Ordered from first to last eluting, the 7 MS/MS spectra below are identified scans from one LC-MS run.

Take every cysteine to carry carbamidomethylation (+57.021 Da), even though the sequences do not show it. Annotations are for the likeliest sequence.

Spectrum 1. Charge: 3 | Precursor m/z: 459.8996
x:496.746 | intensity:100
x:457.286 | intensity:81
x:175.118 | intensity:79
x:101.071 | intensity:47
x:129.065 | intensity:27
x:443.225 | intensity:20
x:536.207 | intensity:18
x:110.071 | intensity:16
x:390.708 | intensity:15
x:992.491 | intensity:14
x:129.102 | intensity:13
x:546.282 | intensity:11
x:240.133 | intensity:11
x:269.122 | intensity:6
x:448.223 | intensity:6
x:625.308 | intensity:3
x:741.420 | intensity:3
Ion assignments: 101.071 = a2, 110.071 = immonium H, 129.065 = b2, 175.118 = y1, 269.122 = b4-H2O, 390.708 = y7(2+), 448.223 = y8(2+), 457.286 = y4, 496.746 = y9(2+), 536.207 = internal PDAHD, 546.282 = y10(2+), 625.308 = y12(2+), 992.491 = y9
ID: GAGTVPDAHDPGKR (prob. 0.99)
Theoretical neutral mass: 1376.6797 Da
Bonds covered: 7 of 13
Stretches of unproven order: G1-A2, G3-T4, A8-D10, P11-K13

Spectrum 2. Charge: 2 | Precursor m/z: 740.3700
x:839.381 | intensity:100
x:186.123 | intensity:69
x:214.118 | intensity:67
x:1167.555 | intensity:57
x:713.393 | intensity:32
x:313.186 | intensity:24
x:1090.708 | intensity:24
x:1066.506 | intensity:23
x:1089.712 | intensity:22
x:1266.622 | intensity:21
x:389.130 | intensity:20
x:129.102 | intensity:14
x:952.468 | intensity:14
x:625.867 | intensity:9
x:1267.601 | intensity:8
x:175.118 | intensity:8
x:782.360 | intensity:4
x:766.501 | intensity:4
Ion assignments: 175.118 = y1, 186.123 = a2, 214.118 = b2, 313.186 = b3, 782.360 = y6, 839.381 = y7, 952.468 = y8, 1066.506 = y9, 1167.555 = y10, 1266.622 = y11
ID: NVVTNIGGMYQQR (prob. 0.99)
Theoretical neutral mass: 1478.7300 Da
Bonds covered: 7 of 12
Stretches of unproven order: N1-V2, G8-Q12

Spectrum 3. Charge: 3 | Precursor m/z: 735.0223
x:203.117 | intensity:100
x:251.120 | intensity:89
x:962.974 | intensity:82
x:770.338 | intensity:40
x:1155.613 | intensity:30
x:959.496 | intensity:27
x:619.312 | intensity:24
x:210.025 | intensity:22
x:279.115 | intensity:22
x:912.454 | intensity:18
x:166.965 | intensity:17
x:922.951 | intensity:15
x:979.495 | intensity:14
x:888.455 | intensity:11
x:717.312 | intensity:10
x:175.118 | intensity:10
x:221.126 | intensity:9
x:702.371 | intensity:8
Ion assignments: 251.120 = a2, 279.115 = b2, 702.371 = y6, 888.455 = y7, 912.454 = y17(2+), 959.496 = y8, 962.974 = y18(2+), 1155.613 = y10
ID: FMTGADRPGDPVAWQENAIK (prob. 0.90)
Theoretical neutral mass: 2202.0528 Da
Bonds covered: 6 of 19
Stretches of unproven order: F1-M2, G4-D10, P11-V12, Q15-K20

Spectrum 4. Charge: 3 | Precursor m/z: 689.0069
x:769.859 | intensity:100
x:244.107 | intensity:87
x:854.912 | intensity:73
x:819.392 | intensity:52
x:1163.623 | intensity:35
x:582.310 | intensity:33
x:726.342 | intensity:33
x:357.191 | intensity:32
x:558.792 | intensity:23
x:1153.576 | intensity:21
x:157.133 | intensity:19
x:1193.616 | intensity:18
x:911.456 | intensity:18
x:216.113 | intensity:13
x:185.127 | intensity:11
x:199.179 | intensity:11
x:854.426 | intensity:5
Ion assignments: 157.133 = internal LA-CO, 185.127 = internal LA, 216.113 = a2, 244.107 = b2, 357.191 = b3, 558.792 = y10(2+), 726.342 = y13(2+), 769.859 = y14(2+), 819.392 = y15(2+), 854.912 = y16(2+), 911.456 = y17(2+)
ID: GWLAVSGYDVQMGARPMAR (prob. 0.90)
Theoretical neutral mass: 2064.0033 Da
Bonds covered: 6 of 18
Stretches of unproven order: G1-W2, G7-D9, V10-R19

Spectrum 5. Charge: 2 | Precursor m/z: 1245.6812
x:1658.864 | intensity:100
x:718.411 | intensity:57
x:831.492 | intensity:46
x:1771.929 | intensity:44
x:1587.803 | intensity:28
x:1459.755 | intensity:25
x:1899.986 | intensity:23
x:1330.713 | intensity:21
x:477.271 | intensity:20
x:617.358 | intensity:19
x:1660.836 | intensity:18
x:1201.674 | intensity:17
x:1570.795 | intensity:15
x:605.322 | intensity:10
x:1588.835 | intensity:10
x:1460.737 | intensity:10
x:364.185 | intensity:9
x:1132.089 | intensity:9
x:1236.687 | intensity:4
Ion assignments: 364.185 = internal LSY, 477.271 = b4, 617.358 = y6, 718.411 = b6, 831.492 = b7, 1132.089 = y21(2+), 1201.674 = y12, 1330.713 = y13, 1459.755 = y14, 1570.795 = y15-NH3, 1587.803 = y15, 1658.864 = b15, 1771.929 = b16, 1899.986 = y18
ID: ILSYLQIAQEEGAELLTGGKVEK selected as M+1 (prob. 0.90)
Theoretical neutral mass: 2488.3425 Da
Bonds covered: 12 of 22
Stretches of unproven order: S3-Y4, G12-L15, G18-K23

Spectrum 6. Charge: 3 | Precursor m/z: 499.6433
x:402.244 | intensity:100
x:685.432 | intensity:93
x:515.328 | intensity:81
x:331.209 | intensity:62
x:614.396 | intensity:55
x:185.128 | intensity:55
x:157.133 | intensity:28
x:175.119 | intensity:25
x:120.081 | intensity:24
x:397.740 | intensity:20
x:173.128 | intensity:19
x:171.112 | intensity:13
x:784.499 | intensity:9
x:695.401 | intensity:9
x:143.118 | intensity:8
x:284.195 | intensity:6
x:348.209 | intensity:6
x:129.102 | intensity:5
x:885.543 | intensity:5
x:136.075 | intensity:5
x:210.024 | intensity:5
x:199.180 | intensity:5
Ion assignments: 143.118 = internal AV-CO, 157.133 = a2, 171.112 = internal AV, 175.119 = y1, 185.128 = b2, 284.195 = b3, 331.209 = y3, 402.244 = y4, 515.328 = y5, 614.396 = y6, 685.432 = y7, 695.401 = b8-H2O, 784.499 = y8, 885.543 = y9
ID: LAVAASVTVAVLAGVR (prob. 0.99)
Theoretical neutral mass: 1495.9086 Da
Bonds covered: 10 of 15
Stretches of unproven order: L1-A2, A4-V7, G14-V15

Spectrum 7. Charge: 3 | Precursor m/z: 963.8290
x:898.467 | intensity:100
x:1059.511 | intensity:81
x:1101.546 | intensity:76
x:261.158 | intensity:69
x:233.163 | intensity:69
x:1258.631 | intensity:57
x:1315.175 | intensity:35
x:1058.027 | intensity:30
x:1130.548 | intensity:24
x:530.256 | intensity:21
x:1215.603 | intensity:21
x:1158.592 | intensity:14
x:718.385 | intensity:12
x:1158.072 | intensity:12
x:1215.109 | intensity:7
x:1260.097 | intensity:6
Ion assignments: 233.163 = a2, 261.158 = b2, 530.256 = y9(2+), 718.385 = y6, 898.467 = y16(2+), 1058.027 = y19(2+), 1059.511 = y9, 1101.546 = y20(2+), 1130.548 = y10, 1158.072 = y21(2+), 1215.109 = y22(2+), 1258.631 = y23(2+), 1315.175 = y24(2+)
ID: FLLSNLSGFDPARDLLAPEDMLALDR (prob. 0.90)
Theoretical neutral mass: 2888.4742 Da
Bonds covered: 10 of 25
Stretches of unproven order: F1-L2, G8-D10, P11-L16, P18-D20, M21-R26

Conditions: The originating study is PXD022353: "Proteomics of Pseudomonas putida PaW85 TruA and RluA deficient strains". Species sampled: Pseudomonas putida KT2440. Recorded for this sample: strain: PaW85 (KT2440 isogenic); material: whole cells; genotype: rluA deletion; medium: M9 glucose + casamino acids; time: mid-log phase. The proteins had been digested by trypsin. Source instrument: LTQ Orbitrap XL.